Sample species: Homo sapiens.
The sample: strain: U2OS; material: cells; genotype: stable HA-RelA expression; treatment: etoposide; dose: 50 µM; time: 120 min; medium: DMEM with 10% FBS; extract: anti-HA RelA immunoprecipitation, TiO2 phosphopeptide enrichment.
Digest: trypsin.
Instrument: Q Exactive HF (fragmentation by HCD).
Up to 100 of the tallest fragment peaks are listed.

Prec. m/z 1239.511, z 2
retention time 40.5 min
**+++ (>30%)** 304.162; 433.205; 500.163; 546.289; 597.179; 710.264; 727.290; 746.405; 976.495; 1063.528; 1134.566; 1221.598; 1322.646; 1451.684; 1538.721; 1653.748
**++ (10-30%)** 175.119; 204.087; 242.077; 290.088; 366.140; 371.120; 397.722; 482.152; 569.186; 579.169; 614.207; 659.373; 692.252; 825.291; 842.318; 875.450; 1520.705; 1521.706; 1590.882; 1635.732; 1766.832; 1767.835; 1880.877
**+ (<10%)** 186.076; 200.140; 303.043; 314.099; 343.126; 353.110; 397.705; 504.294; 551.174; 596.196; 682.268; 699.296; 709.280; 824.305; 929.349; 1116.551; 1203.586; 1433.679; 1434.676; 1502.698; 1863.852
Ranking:
  GS[+79.9663]DEENLDSETSASTESLLEER (0.99)
Modifications: phosphorylation on S2; Calculated mass: 2476.9966 Da; Backbone bonds with an ion: 17 of 21; Source protein: Unconventional myosin-IXb (MYO9B, Q13459); Residues: 1991-2012; Species: Homo sapiens; Precursor neutral mass: 2477.007 Da; Residues the ladder does not order: G1-E5
Ions assigned: 175.119 -> y1+, 242.077 -> b3-H3PO4+, 304.162 -> y2+, 371.120 -> b4-H3PO4+, 433.205 -> y3+, 500.163 -> b5-H3PO4+, 546.289 -> y4+, 614.207 -> b6-H3PO4+, 659.373 -> y5+, 727.290 -> b7-H3PO4+, 746.405 -> y6+, 842.318 -> b8-H3PO4+, 875.450 -> y7+, 929.349 -> b9-H3PO4+, 976.495 -> y8+, 1063.528 -> y9+, 1116.551 -> y10-H2O+, 1134.566 -> y10+, 1203.586 -> y11-H2O+, 1221.598 -> y11+, 1322.646 -> y12+, 1433.679 -> y13-H2O+, 1434.676 -> y13-H2O+ isotope, 1451.684 -> y13+, 1520.705 -> y14-H2O+, 1521.706 -> y14-NH3+, 1538.721 -> y14+, 1635.732 -> y15-H2O+, 1653.748 -> y15+, 1766.832 -> y16+, 1767.835 -> y16+ isotope, 1863.852 -> y17-NH3+, 1880.877 -> y17+